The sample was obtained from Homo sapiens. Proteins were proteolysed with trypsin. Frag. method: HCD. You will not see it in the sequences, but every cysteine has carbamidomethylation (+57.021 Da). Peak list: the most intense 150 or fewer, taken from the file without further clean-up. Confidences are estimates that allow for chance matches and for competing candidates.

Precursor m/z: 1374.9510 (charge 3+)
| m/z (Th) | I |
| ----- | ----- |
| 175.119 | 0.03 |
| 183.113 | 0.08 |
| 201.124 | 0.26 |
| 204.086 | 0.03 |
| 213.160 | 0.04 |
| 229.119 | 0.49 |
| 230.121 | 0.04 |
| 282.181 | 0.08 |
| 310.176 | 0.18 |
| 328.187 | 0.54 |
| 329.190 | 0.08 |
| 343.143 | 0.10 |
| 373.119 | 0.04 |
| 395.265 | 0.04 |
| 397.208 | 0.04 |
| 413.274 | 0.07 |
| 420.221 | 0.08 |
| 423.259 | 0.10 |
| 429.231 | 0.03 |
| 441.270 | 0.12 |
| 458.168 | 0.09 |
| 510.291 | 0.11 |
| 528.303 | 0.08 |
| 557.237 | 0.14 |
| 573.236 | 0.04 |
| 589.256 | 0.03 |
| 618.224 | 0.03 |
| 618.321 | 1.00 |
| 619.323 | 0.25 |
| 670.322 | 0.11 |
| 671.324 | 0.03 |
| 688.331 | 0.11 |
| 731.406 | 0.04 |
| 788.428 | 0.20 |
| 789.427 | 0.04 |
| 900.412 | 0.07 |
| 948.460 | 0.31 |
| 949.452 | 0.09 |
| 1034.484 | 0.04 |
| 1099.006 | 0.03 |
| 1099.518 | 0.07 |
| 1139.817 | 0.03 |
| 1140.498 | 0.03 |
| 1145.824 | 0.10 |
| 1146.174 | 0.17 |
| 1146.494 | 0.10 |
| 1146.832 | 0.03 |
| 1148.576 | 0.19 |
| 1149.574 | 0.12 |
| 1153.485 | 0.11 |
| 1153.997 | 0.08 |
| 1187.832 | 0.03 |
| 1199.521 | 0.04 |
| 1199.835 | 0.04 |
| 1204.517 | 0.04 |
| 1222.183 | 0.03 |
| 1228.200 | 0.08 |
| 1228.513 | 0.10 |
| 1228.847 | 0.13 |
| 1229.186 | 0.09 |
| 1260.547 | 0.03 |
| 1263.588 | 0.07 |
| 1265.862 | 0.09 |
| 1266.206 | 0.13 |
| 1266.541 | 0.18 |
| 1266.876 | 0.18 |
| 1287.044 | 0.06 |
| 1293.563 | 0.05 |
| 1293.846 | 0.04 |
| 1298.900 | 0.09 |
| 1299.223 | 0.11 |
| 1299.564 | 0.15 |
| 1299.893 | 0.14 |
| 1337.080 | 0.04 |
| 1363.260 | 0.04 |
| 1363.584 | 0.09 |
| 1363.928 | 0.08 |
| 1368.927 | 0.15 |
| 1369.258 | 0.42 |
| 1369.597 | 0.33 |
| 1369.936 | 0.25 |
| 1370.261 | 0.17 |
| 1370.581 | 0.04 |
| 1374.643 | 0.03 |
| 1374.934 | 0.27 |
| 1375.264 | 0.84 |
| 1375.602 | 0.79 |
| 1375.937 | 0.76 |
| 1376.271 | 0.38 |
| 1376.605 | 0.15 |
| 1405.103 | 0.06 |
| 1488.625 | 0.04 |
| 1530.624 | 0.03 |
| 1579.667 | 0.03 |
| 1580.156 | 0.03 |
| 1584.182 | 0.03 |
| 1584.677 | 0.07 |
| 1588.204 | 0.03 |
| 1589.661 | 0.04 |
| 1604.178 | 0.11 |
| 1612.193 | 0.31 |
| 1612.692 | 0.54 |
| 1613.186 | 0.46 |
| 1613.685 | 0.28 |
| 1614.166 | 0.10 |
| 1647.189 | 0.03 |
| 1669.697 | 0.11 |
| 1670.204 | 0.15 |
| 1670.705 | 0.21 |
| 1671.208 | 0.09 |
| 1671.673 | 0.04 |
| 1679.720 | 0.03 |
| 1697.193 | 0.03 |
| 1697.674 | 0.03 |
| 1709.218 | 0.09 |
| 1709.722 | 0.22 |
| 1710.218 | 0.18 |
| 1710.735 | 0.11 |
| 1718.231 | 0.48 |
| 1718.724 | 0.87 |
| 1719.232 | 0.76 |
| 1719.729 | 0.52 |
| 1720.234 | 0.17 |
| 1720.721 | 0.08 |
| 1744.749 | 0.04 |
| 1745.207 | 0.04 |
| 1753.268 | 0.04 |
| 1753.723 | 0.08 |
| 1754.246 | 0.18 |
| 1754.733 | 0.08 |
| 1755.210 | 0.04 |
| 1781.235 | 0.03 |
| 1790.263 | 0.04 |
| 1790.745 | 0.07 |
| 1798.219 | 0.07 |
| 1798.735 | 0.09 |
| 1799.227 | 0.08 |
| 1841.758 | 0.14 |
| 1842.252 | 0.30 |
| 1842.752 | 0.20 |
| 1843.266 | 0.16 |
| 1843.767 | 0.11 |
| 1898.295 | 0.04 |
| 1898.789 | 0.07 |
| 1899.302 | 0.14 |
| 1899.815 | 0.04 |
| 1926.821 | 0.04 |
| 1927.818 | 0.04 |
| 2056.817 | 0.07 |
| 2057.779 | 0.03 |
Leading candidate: EVVLSCPN[Deamidated]GGSLTHTYTHIESCQCQDTVCGLPTGTSR
Estimated confidence: 90%
Other candidates: EVVLSCPNGGSLTHTYTHIESCQCQ[Deamidated]DTVCGLPTGTSR (10%)
Same sequence; the site is what is uncertain.
PTMs: deamidation on N8 | Precursor error: +3.0 ppm | Protein: Mucin-2 (MUC2, Q02817) | Residues: 5241-5277 | Precursor neutral mass: 4121.831 Da | Order not fixed by the main ion series: E1-V2, G9-T17, H18-I19, S21-C22, Q23-Q25, T27-V28, P32-T33, G34-S36
What each peak is (best match): y6 = 618.321, y31++ M+1 = 1718.724, y31++ M+2 = 1719.232, y29++ M+1 = 1612.692, b3 = 328.187, y31++ M+3 = 1719.729, b2 = 229.119, y31++ = 1718.231, y29++ M+2 = 1613.186, prec-NH3+++ = 1369.258, prec-NH3+++ M+1 = 1369.597, y9 = 948.460, y29++ = 1612.193, y33++ M+1 = 1842.252, y29++ M+3 = 1613.685, a2 = 201.124, prec-NH3+++ M+2 = 1369.936, y6 M+1 = 619.323, y31-NH3++ = 1709.722, y30++ M+2 = 1670.705, y33++ M+2 = 1842.752, y8 = 788.428, y11 = 1148.576, y31-NH3++ M+1 = 1710.218, b3-H2O = 310.176, prec-NH3+++ M+3 = 1370.261, y33++ M+3 = 1843.266, y30++ M+1 = 1670.204, prec-H2O+++ = 1368.927, y34++ M+2 = 1899.302, y33++ = 1841.758, y11 M+1 = 1149.574, b4 = 441.270, y30++ = 1669.697, b6-H2O = 670.322, b5-H2O = 510.291, y20++ = 1153.485, b6 = 688.331, b4-H2O = 423.259, y31-H2O++ = 1709.218, y30++ M+3 = 1671.208, y20++ M+1 = 1153.997, y4 = 420.221, b5 = 528.303, b3 M+1 = 329.190, y34++ M+1 = 1898.789, y12 = 1263.588, b8 = 900.412, a4 = 413.274, y34++ M+3 = 1899.815, y8 M+1 = 789.427, y7 = 731.406, internal CPN[Deamidated] = 373.119, y34++ = 1898.295, b2 M+1 = 230.121, b31++ = 1753.268, b31-NH3++ = 1744.749, y17 M+1 = 1927.818, b19++ = 1034.484, internal VL = 213.160, y17 = 1926.821, y1 = 175.119, b28-NH3++ = 1579.667, b6-H2O M+1 = 671.324, b28-NH3++ M+1 = 1580.156, y15 = 1679.720, b28++ = 1588.204, b20++ = 1099.006